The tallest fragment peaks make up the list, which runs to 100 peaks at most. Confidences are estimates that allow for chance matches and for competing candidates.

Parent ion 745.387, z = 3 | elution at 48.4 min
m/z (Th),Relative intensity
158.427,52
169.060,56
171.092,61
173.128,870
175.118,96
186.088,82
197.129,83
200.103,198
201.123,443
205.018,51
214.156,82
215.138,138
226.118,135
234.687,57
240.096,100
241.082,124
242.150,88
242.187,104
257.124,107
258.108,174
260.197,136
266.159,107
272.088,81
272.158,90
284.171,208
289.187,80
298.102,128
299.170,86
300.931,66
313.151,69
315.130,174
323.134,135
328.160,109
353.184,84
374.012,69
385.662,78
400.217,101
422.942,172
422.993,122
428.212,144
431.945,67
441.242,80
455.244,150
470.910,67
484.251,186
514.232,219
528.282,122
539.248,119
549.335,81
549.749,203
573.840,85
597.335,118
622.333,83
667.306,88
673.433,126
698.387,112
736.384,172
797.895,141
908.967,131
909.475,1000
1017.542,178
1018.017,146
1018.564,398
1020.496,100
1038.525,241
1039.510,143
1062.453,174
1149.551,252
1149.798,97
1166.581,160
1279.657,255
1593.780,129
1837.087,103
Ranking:
1. SLAQQIGQEIQEPNTLAEHK - confident
Mods: none | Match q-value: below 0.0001 | From protein: Vitellogenin-A1-like (LOC103523199, A0A3Q0JK51) | Location: 1206-1225 | Taxon: Diaphorina citri
Interpreted peaks: 909.475 = y8, 173.128 = a2, 201.123 = b2, 1279.657 = y11, 1149.551 = y10-NH3, 1038.525 = y9, 284.171 = y2, 200.103 = internal-AQ, 484.251 = y4, 258.108 = internal-QE, 315.130 = internal-GQE, 1166.581 = y10, 455.244 = y8++, 428.212 = internal-IGQE, 215.138 = internal-TL, 908.967 = y16-H2O++, 1593.780 = y14, 528.282 = b5, 597.335 = y5, 698.387 = b7, 328.160 = internal-AQQ, 266.159 = y2-H2O, 257.124 = internal-QQ, 400.217 = b4, 240.096 = internal-QE-H2O, 1020.496 = y9-H2O, 272.158 = b3, 242.150 = internal-QI, 299.170 = y5++, 197.129 = internal-TL-H2O, 186.088 = internal-GQ, 214.156 = internal-QI-CO, 441.242 = internal-LAQQ, 313.151 = internal-PNT

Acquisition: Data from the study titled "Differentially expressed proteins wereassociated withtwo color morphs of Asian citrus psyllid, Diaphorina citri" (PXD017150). Sampled organism(s): Diaphorina citri. The sample was digested using trypsin. Data were collected on Q Exactive.